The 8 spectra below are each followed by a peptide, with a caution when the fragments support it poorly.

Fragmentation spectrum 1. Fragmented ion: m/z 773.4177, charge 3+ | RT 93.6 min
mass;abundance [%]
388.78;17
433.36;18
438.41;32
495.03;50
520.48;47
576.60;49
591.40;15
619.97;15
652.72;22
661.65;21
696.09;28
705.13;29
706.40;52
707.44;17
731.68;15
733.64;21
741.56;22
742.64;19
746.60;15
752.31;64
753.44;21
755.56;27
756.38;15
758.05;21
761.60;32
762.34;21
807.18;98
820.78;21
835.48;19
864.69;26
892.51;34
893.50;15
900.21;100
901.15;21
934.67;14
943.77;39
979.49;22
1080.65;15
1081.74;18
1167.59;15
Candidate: [+229.1629]-IPAHQVLYSTSGEN[+0.9840]ASGK[+229.1629]
Confidence: near certain, 98%
Other possibilities: -
Modifications: a TMT 6/10/11-plex tag on the N-terminus, deamidation on N14 and a TMT 6/10/11-plex tag on K18 | Calculated mass: 2317.2320 Da | Error: -0.3 ppm | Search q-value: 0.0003 | From protein: Myoferlin (MYOF, Q9NZM1) | Protein positions: 791-808
Ions assigned: 433.36 y2; 520.48 y3; 591.40 y4; 706.40 y5; 835.48 y6; 892.51 y7; 979.49 y8; 1080.65 y9; 1167.59 y10; 388.78 b5(2+); 438.41 b6(2+); 495.03 b7(2+); 576.60 b8(2+); 619.97 b9(2+); 807.18 b13(2+); 864.69 b14(2+); 900.21 b15(2+); 943.77 b16(2+); 661.65 b10-18(2+); 705.13 b11-18(2+); 733.64 b12-18(2+); 934.67 b16-18(2+); 707.44 y5 13C; 893.50 y7 13C

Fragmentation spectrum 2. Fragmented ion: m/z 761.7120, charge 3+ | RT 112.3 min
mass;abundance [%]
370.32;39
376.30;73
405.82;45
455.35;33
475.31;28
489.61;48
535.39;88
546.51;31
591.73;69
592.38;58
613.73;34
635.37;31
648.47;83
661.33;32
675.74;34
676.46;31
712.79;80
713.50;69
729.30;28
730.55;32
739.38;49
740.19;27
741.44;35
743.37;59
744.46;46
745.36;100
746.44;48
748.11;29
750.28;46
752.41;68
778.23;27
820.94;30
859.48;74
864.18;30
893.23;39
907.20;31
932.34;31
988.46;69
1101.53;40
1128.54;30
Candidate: [+229.1629]-LSN[+0.9840]GHAVC[+57.0215]LIENPTEENR
Confidence: very likely, 90%
Other possibilities: -
Modifications: a TMT 6/10/11-plex tag on the N-terminus, deamidation on N3 and carbamidomethylation on C8 | Calculated mass: 2282.1164 Da | Error: -1.0 ppm | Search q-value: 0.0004 | From protein: Polyamine-transporting ATPase 13A3 (ATP13A3, Q9H7F0) | Protein positions: 106-123
Ions assigned: 745.36 y6; 859.48 y7; 988.46 y8; 1101.53 y9; 739.38 b5; 370.32 b5(2+); 405.82 b6(2+); 455.35 b7(2+); 535.39 b8(2+); 591.73 b9(2+); 648.47 b10(2+); 712.79 b11(2+); 740.19 b5 13C; 746.44 y6 13C

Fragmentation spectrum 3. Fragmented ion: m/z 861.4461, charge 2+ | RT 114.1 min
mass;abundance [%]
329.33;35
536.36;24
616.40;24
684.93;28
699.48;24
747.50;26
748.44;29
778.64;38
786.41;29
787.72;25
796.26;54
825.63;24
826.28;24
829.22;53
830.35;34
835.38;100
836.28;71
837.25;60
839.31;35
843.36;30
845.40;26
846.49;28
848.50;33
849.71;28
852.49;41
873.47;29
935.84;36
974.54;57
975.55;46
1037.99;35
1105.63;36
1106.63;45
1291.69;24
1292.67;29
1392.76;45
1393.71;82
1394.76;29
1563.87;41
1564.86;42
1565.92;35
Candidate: [+229.1629]-VTWMTSSYC[+57.0215]K[+229.1629] picked at isotope +1
Confidence: near certain, 99%
Other possibilities: -
Modifications: a TMT 6/10/11-plex tag on the N-terminus, carbamidomethylation on C9 and a TMT 6/10/11-plex tag on K10 | Calculated mass: 1719.8730 Da | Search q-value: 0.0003 | From protein: Rho GTPase-activating protein 31 (ARHGAP31, Q2M1Z3) | Protein positions: 1142-1151
Ions assigned: 536.36 y2; 699.48 y3; 786.41 y4; 873.47 y5; 974.54 y6; 1105.63 y7; 1291.69 y8; 1392.76 y9; 329.33 b1; 616.40 b3; 747.50 b4; 848.50 b5

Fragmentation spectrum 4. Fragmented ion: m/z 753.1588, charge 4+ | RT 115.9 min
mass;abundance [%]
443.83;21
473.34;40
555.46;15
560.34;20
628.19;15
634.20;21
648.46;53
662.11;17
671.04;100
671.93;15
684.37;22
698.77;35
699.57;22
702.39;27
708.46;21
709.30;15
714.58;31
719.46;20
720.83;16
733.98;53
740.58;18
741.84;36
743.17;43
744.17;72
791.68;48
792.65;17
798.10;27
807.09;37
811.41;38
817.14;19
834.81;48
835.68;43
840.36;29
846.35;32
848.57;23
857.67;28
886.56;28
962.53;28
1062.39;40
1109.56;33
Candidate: [+229.1629]-AASSPDGFFWTQGSPK[+229.1629]PGTASPK[+229.1629] picked at isotope +1
Confidence: very likely, 90%
Other possibilities: -
Modifications: a TMT 6/10/11-plex tag on the N-terminus, a TMT 6/10/11-plex tag on K16 and a TMT 6/10/11-plex tag on K23 | Calculated mass: 3007.6012 Da | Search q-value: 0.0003 | From protein: Inactive tyrosine-protein kinase PRAG1 (PRAG1, Q86YV5) | Protein positions: 824-846
Ions assigned: 473.34 y2; 560.34 y3; 886.56 y7; 443.83 y7(2+); 671.04 y9(2+); 743.17 y11(2+); 807.09 y12(2+); 857.67 y13(2+); 634.20 y14(3+); 962.53 b8; 1109.56 b9; 555.46 b9(2+); 698.77 b11(2+); 791.68 b13(2+); 834.81 b14(2+); 1062.39 b16(2+); 798.10 y12-18(2+); 848.57 y13-18(2+)

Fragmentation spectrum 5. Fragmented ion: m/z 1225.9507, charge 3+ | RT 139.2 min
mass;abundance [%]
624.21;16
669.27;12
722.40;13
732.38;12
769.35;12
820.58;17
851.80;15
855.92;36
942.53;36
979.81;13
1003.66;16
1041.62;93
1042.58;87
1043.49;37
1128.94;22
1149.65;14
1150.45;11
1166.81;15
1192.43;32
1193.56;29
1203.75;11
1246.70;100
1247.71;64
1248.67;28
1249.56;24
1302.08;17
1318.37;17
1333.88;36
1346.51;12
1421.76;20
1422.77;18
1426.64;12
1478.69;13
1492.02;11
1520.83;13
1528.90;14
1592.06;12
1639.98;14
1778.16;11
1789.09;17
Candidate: [+229.1629]-SYIEGYVPSQADVAVFEAVSSPPPADLC[+57.0215]HALR picked at isotope +1
Confidence: long shot, 35%
Other possibilities: [+229.1629]-SYIEGYVPSQ[+0.9840]ADVAVFEAVSSPPPADLC[+57.0215]HALR, long shot, 20%
Ions assigned (first sequence): 769.35 y6; 1149.65 y10; 1246.70 y11; 1333.88 y12; 722.40 b4; 942.53 b6; 1041.62 b7; 1150.45 y10 13C; 1247.71 y11 13C

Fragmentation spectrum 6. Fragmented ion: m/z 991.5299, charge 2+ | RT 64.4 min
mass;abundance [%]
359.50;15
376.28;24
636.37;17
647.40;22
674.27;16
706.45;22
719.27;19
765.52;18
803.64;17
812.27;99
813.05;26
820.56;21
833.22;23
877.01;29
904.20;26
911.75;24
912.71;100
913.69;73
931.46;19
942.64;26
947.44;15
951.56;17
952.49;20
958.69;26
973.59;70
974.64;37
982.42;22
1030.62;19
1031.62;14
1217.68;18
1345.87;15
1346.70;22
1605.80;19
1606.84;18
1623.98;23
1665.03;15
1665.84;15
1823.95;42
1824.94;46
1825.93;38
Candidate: [+229.1629]-EGEQK[+229.1629]GEEMEK[+229.1629] picked at isotope +1
Confidence: toss-up, 60%
Other possibilities: [+229.1629]-EGEQ[+0.9840]K[+229.1629]GEEMEK[+229.1629], toss-up, 40%
From protein: Sodium-dependent phosphate transporter 1 (SLC20A1, Q8WUM9) | Protein positions: 437-447
Ions assigned (first sequence): 376.28 y1; 636.37 y3; 765.52 y4; 951.56 y6; 719.27 y8(2+); 812.27 y10(2+); 1030.62 b5; 1345.87 b8; 1605.80 b10; 1031.62 b5 13C; 1606.84 b10 13C

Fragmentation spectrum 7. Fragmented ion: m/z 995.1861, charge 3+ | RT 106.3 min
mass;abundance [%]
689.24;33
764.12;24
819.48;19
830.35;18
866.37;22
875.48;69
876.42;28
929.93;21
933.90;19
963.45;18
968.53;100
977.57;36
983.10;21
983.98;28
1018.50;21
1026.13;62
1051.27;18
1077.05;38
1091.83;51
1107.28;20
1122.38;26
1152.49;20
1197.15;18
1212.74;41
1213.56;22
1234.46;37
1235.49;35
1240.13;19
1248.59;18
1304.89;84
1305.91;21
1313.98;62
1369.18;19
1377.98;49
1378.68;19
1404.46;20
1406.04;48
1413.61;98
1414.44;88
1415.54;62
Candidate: [+229.1629]-QMQNTGESEASGN[+0.9840]K[+229.1629]EMIEALK[+229.1629]
Confidence: toss-up, 60%
Other possibilities: [+229.1629]-QMQN[+0.9840]TGESEASGNK[+229.1629]EMIEALK[+229.1629], long shot, 15%
Ions assigned (first sequence): 689.24 y4; 875.48 y12(2+); 983.98 y14(2+); 1077.05 y16(2+); 1313.98 y20(2+); 1018.50 b7; 1234.46 b9; 1026.13 b15(2+); 1091.83 b16(2+); 1212.74 b18(2+); 1304.89 b20(2+); 866.37 y12-18(2+); 1248.59 y19(2+) or b19(2+); 1235.49 b9 13C

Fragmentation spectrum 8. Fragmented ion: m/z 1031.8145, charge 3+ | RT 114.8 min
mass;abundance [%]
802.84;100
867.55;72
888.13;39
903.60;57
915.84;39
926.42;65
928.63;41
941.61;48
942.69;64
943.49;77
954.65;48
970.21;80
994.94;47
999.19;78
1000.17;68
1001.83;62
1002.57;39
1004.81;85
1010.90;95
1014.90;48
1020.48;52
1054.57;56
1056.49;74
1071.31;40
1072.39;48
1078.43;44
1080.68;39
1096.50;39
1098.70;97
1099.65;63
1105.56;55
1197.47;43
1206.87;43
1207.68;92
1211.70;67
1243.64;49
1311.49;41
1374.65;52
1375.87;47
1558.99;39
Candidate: [+229.1629]-LC[+57.0215]LVC[+57.0215]SDEASGC[+57.0215]HYGVLTC[+57.0215]GSC[+57.0215]K[+229.1629] picked at isotope +2
Confidence: long shot, 35%
Other possibilities: -
Ions assigned: 1054.57 y7; 943.49 y15(2+); 970.21 b15(2+); 1206.87 b19(2+); 941.61 b14(2+) or y6

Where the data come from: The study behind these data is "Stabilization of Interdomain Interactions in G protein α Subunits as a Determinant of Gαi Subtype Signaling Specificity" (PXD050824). Organism(s): Homo sapiens. Digestion: trypsin. MS/MS on Orbitrap Fusion, fragmentation by CID. Fragment m/z values are accurate only to about 0.5.